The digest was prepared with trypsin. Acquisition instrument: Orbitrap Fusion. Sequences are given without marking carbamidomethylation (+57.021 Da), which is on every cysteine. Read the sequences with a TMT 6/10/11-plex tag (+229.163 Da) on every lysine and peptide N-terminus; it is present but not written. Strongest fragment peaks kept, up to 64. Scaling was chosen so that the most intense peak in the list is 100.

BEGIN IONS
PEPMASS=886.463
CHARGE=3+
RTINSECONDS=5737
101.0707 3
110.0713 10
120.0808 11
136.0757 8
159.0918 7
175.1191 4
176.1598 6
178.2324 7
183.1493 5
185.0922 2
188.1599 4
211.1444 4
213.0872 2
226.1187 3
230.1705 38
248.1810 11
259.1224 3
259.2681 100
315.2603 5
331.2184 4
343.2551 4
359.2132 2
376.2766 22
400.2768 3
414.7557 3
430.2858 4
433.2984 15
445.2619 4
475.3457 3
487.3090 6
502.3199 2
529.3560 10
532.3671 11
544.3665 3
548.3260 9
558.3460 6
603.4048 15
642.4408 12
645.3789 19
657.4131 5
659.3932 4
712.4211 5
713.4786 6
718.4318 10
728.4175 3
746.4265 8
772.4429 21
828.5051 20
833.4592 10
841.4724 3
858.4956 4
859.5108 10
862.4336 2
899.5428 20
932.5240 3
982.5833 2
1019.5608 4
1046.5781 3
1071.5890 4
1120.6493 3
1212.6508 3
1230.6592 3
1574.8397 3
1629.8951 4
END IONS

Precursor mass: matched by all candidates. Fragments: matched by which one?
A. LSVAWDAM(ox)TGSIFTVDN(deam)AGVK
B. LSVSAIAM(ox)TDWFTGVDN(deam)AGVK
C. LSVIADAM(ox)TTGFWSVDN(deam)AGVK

The answer is C, LSVIADAM(ox)TTGFWSVDN(deam)AGVK.

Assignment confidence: 99%
Peaks accounted for:
whole tag: 230.17
y1: 376.28
b7: 899.54
b6: 828.51
y4: 603.40
b4: 642.44
F immonium: 120.08
y3: 532.37
y5: 718.43
b3: 529.36
y6: 833.46
W immonium: 159.09
b5: 713.48
a1: 315.26
b1: 343.26
y8: 1019.56
b2: 430.29
y2: 475.35
b8: 1046.58
y7: 932.52
b13-CH4SO: 1574.84
b10-H2O: 1230.66
b8-CH4SO: 982.58